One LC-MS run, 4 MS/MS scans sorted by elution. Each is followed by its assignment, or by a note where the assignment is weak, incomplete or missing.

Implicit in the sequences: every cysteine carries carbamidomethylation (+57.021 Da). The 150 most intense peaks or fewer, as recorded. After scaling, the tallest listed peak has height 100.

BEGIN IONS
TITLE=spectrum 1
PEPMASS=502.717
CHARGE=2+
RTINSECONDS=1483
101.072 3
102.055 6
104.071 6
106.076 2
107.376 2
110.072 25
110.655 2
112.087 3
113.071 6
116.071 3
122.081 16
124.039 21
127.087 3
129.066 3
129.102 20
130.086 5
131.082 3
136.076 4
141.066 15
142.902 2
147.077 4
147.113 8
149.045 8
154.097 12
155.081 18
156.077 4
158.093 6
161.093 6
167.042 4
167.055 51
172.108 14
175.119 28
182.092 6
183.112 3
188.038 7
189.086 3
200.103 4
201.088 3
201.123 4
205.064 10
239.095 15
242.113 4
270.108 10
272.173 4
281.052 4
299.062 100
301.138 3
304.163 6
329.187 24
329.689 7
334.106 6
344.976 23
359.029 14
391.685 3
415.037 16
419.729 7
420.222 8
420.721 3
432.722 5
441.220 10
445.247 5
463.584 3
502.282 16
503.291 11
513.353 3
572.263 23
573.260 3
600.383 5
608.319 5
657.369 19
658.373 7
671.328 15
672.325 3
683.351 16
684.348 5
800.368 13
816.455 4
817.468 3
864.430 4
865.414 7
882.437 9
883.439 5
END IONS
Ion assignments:
ion	m/z
y1 +R	175.119
y2 +E	304.163
y3 +H	441.220
y4 +M	572.263
y5 +V	671.328
y6 +E	800.368
b2 +GM(ox)	205.064
b3 +E	334.106
y1-NH3	158.093
y6-H2O++	391.685
b2-CH4SO	141.066
b3-CH4SO	270.108
imm. E	102.055
imm. H	110.072
imm. R-NH3	112.087
y5 iso1	672.325
Best hit: GM(ox)EVMHER
Probability correct: 0.99
Organism: Arabidopsis thaliana | Specificity: one end was not made by the enzyme | Order not shown by the fragments: G1-M2

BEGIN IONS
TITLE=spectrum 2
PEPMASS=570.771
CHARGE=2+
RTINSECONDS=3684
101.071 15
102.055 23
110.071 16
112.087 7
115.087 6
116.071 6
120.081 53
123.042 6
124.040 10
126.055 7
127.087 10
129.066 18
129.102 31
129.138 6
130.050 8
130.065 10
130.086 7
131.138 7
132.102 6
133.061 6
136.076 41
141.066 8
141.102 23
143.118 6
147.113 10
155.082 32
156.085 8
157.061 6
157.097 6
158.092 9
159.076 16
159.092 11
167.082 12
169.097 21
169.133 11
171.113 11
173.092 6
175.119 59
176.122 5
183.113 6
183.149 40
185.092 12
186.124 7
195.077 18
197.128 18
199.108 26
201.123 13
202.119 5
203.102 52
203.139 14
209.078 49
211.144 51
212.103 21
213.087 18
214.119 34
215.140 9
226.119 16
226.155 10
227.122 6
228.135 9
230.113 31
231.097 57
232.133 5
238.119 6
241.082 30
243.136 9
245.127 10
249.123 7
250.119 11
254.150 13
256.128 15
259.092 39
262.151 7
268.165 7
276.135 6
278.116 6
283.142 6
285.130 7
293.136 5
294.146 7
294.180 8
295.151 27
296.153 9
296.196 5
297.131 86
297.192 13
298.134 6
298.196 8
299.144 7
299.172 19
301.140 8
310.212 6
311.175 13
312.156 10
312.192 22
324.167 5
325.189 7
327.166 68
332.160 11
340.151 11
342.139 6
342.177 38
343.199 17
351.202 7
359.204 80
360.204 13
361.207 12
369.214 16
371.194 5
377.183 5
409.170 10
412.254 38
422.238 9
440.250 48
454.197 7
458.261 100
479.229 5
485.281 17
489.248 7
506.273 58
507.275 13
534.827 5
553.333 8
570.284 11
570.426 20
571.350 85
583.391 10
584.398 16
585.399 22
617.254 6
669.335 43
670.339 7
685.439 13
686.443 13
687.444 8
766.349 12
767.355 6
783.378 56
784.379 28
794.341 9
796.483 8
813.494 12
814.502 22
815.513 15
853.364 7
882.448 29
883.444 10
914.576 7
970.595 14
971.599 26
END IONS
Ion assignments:
ion	m/z
y1 +R	175.119
y2 +S	262.151
y3 +P	359.204
y4 +F	506.273
y5 +Y	669.335
y6 +N	783.378
y7 +V	882.448
b2 +EE	259.092
y1-NH3	158.092
y2-NH3	245.127
y3-NH3	342.177
y4-NH3	489.248
y6-NH3	766.349
b2-H2O	241.082
b3-H2O	340.151
b4-H2O	454.197
b5-H2O	617.254
a1	102.055
a2	231.097
internal FPS	332.160
internal VNY	377.183
imm. R-NH3	112.087
imm. F	120.081
imm. Y	136.076
y1 iso1	176.122
y3 iso1	360.204
y4 iso1	507.275
y5 iso1	670.339
y6-NH3 iso1	767.355
y6 iso1	784.379
y7 iso1	883.444
Best hit: EEVNYFPSR
Probability correct: 0.99
Specificity: one end was not made by the enzyme | Order not shown by the fragments: none

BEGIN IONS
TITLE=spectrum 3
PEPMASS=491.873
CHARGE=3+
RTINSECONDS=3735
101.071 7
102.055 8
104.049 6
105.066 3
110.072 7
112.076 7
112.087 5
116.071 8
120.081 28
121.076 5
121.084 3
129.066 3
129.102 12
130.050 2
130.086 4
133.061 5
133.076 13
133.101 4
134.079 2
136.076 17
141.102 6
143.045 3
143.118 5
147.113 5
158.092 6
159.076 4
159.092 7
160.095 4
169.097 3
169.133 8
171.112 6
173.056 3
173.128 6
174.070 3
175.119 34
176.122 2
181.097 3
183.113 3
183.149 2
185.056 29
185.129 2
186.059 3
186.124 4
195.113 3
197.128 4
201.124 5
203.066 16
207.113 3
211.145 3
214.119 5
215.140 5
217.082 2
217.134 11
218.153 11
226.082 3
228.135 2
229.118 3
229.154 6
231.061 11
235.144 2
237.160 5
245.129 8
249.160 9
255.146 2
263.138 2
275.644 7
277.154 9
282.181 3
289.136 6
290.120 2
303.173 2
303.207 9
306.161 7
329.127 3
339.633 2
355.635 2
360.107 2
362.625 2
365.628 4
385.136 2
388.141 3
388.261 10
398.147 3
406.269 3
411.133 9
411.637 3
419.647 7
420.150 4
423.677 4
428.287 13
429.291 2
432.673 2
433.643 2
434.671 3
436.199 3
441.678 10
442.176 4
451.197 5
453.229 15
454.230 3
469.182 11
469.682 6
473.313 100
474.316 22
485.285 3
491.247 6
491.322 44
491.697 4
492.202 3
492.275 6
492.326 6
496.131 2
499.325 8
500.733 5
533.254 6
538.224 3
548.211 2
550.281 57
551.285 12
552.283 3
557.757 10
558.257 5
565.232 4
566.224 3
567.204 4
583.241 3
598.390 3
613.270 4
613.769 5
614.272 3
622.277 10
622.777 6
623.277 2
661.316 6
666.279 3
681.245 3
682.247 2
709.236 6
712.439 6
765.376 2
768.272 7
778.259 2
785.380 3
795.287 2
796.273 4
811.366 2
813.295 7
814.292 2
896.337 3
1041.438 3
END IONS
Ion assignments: -
Best hit: unidentified

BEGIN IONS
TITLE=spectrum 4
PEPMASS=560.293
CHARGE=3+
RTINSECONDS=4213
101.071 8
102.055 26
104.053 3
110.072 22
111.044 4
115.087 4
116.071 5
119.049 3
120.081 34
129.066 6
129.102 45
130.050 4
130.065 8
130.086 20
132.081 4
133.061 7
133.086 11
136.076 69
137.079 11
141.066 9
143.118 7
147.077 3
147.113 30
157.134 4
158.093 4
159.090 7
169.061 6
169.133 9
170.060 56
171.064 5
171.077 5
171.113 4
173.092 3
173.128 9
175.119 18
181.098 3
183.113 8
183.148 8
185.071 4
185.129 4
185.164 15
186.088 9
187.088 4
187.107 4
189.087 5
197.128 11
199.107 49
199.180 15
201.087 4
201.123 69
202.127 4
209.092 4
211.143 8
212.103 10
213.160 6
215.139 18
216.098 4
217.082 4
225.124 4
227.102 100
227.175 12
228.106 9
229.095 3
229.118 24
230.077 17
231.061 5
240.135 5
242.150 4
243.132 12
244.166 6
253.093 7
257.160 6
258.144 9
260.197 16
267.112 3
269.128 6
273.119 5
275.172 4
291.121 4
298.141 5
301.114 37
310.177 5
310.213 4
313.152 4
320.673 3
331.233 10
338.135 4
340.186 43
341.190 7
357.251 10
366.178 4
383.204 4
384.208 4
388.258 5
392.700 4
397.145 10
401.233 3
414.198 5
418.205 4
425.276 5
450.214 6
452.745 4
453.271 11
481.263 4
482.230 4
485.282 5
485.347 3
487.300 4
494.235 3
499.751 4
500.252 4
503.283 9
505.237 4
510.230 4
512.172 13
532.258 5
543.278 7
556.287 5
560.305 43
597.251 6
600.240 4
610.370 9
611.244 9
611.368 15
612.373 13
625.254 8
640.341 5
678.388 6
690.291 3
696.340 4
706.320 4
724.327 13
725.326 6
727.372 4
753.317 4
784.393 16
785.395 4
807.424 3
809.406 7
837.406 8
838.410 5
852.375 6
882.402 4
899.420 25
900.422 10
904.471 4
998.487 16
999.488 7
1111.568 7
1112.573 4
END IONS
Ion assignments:
ion	m/z
y1 +K	147.113
y2 +Q	275.172
y3 +I	388.258
y4 +D	503.283
y5 +H	640.341
y5++	320.673
y6 +S	727.372
y7 +G	784.393
y7++	392.700
y8 +D	899.420
y8++	450.214
y9 +V	998.487
y9++	499.751
y10 +L	1111.568
y10++	556.287
b2 +VE	229.118
y1-H2O	129.102
y1-NH3	130.086
y2-H2O	257.160
y2-NH3	258.144
y8-NH3	882.402
a2	201.123
internal PEI	340.186
internal HDI	366.178
internal DGSH	397.145
internal PEIL	453.271
internal HDIQ	494.235
imm. Q	101.071
imm. E	102.055
imm. H	110.072
a2 iso1	202.127
internal PEI iso1	341.190
y9++ iso1	500.252
y7 iso1	785.395
y8 iso1	900.422
y9 iso1	999.488
y10 iso1	1112.573
Best hit: VEPEILVDGSHDIQK
Probability correct: 0.99
Specificity: one end was not made by the enzyme | Order not shown by the fragments: V1-E2, P3-I5

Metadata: The sample material stems from Arabidopsis thaliana. Digested with trypsin. The instrument was Q Exactive Plus, and the fragmentation method was HCD.